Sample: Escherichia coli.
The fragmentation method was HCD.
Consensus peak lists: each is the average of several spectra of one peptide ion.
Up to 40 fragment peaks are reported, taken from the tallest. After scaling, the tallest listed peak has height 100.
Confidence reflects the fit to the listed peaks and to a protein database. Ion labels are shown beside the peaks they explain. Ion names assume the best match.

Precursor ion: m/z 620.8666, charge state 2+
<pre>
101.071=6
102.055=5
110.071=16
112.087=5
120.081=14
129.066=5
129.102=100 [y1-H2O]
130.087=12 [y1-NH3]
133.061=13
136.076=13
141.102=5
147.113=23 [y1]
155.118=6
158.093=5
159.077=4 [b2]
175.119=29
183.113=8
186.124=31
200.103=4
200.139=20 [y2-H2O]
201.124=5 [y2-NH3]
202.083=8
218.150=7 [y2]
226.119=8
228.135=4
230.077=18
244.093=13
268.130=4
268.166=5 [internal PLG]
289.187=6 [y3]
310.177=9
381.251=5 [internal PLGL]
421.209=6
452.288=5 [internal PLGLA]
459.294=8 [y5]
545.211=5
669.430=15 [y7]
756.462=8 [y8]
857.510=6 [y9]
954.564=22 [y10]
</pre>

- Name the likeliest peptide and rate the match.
  TGKPTSPLGLAAK
Estimated confidence: 0.99